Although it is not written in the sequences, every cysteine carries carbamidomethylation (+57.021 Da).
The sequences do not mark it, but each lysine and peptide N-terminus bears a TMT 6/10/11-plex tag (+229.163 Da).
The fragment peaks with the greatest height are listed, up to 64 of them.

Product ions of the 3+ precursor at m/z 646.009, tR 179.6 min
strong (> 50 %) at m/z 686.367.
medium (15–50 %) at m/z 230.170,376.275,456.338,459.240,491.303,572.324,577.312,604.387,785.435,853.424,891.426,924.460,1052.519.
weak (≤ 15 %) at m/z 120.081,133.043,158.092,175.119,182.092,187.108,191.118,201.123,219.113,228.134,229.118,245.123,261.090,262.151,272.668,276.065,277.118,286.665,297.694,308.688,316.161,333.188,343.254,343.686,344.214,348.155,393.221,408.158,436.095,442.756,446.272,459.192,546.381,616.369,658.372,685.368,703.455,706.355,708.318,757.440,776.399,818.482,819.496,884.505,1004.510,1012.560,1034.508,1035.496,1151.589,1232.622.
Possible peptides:
1) NDINVVQAFEMLASR, probability 99%
Formula: C81[13C]4H139N22[15N]O26S
Matched intensity: 67%
Cleavages seen: 14 of 14
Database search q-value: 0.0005
Peak identities: 686.367 b4, 785.435 b5, 459.240 b2, 572.324 b3, 853.424 y7, 577.312 y5, 924.460 y8, 1052.519 y9, 230.170 cleaved tag, 757.440 a5, 120.081 F immonium, 884.505 b6, 706.355 y6, 277.118 int(FE), 175.119 y1, 1035.496 y9-NH3, 333.188 y3, 658.372 a4, 446.272 y4, 228.134 int(IN), 262.151 y2, 191.118 int(AF-CO), 348.155 int(AFE), 344.214 b1, 1151.589 y10, 1034.508 y9-H2O, 245.123 y2-NH3, 219.113 int(AF), 408.158 int(FEM), 158.092 y1-NH3, 316.161 y3-NH3, 201.123 int(DI-CO), 261.090 int(EM), 1012.560 b7, 229.118 int(DI)
Probably mixed in: LICCDILDVLDK (3+), giving 376.275 y1, 456.338 b2, 491.303 y2, 604.387 y3, 616.369 b3, 703.455 y4, 776.399 b4, 818.482 y5, 891.426 b5, 1004.510 b6, 1232.622 b8

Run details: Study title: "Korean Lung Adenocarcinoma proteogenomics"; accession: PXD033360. Organism: Homo sapiens. Recorded for this sample: material: lung tissue; clinical group: never-smoker lung adenocarcinoma without EGFR or ALK alteration; extract: tryptic peptides, high-pH reversed-phase fraction, global proteome; fraction: 7. For digestion, trypsin was used. The instrument was Q Exactive, and the fragmentation method was HCD.